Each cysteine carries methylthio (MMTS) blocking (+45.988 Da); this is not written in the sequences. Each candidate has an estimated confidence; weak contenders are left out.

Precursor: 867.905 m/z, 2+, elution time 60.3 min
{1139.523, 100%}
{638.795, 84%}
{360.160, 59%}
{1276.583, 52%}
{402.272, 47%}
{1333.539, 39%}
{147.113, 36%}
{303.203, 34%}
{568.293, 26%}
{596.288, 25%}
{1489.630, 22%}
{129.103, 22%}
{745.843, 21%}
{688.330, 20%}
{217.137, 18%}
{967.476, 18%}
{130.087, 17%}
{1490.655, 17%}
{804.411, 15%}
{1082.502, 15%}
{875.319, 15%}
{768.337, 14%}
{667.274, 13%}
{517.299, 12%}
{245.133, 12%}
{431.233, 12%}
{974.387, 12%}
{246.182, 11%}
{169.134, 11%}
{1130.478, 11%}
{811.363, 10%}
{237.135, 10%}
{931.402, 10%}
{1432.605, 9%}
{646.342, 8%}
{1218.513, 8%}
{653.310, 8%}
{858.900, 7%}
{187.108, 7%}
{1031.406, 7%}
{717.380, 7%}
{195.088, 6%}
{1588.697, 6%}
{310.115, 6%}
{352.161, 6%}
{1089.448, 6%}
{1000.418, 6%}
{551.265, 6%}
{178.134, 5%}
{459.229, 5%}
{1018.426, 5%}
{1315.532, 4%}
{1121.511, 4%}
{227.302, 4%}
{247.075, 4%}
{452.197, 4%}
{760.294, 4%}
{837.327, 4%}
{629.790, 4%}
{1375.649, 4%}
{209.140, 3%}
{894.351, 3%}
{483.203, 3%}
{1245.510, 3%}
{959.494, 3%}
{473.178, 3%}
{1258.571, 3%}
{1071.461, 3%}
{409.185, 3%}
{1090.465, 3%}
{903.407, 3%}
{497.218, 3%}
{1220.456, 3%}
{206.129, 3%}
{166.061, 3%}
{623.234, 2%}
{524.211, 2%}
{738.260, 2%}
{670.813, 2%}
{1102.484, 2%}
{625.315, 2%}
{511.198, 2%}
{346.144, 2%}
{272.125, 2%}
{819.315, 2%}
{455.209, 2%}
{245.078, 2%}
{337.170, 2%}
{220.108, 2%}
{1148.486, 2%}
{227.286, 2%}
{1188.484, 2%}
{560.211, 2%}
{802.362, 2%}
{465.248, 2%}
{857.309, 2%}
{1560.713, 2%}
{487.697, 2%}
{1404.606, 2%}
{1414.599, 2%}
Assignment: LMDVHGDYSAEDVGVK - very strong, 99%
Matched intensity: 84% | Order not fixed by the main ion series: none
Peak annotations:
y1-H2O	129.103
y1-NH3	130.087
y1	147.113
int(HG)	195.088
int(VH-CO)	209.140
a2	217.137
int(VH)	237.135
int(ED)	245.078
b2	245.133
y2	246.182
int(MD)	247.075
int(DVG)	272.125
y3	303.203
int(HGD)	310.115
int(MDV)	346.144
int(DVH)	352.161
b3	360.160
y4	402.272
int(DVHG)	409.185
a4	431.233
b4	459.229
int(HGDY)	473.178
int(MDVH)	483.203
y5	517.299
a5	568.293
b5	596.288
a6	625.315
y12-H2O²⁺	629.790
y12²⁺	638.795
y6	646.342
b6	653.310
b12²⁺	667.274
y13²⁺	688.330
y7	717.380
y14²⁺	745.843
b7	768.337
y15-H2O²⁺	802.362
y8	804.411
y15²⁺	811.363
prec-H2O²⁺	858.900
a8	903.407
b8	931.402
y9	967.476
b9-H2O	1000.418
b9	1018.426
b10-H2O	1071.461
y10	1082.502
y11-H2O	1121.511
y11	1139.523
b11	1218.513
y12-H2O	1258.571
y12	1276.583
b12-H2O	1315.532
b12	1333.539
y13	1375.649
a13	1404.606
b13-H2O	1414.599
b13	1432.605
b14	1489.630
a15	1560.713
b15	1588.697

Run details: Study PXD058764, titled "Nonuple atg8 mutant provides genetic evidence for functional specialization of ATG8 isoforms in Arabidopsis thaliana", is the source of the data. Sample source (organism): Arabidopsis thaliana. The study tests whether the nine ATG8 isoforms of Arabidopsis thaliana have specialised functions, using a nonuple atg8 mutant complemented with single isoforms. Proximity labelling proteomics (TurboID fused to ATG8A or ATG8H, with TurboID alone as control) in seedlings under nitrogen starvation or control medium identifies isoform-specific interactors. Recorded for this sample: strain: Col-0; material: seedlings, 7-day-old; extract: streptavidin pull-down of biotinylated proteins, on-bead trypsin digest. The enzyme used for digestion was trypsin. Measured on Orbitrap Exploris 480 (HCD).